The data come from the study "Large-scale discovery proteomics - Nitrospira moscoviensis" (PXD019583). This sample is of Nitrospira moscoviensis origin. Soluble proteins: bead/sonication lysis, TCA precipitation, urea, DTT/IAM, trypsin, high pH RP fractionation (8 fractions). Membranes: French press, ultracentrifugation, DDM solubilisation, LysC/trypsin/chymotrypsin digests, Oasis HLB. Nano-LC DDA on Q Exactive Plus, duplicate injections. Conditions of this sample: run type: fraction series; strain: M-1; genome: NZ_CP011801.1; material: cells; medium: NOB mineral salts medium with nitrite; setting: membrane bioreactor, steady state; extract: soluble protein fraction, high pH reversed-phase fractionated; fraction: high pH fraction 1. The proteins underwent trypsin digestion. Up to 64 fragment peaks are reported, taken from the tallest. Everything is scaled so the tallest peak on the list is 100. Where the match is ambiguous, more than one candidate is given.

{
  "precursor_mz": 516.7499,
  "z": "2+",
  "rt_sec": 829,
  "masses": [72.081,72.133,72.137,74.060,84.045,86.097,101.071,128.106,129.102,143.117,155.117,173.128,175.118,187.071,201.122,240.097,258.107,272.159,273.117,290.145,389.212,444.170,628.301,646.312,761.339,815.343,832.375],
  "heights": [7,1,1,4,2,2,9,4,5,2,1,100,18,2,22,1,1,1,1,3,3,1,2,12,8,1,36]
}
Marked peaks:
* 175.12 = y1 +R
* 290.15 = y2 +D
* 389.21 = y3 +V
* 646.31 = y5 +EQ
* 761.34 = y6 +D
* 832.38 = y7 +A
* 201.12 = b2 +TV
* 272.16 = b3 +A
* 273.12 = y2-17
* 628.30 = y5-18
* 815.34 = y7-17
* 74.06 = a1
* 173.13 = a2
* 187.07 = int AD
* 240.10 = int EQ-18
* 258.11 = int EQ
* 444.17 = int ADEQ
* 72.08 = immonium V
* 84.05 = immonium E-18
* 101.07 = immonium Q
First choice: TVADEQVDR [very strong]
Mods: none
Molecular formula: C41H69N13O18
Mass error: -3.0 ppm
Share of listed intensity explained: 93%
Backbone bonds with an ion: 6 of 8
Source protein: Trigger factor (tig, A0A0K2G6S9)
Residues: 138-146
Taxon: Nitrospira moscoviensis
Neutral mass: 1031.485 Da
Order not fixed by the main ion series: T1-V2, E5-Q6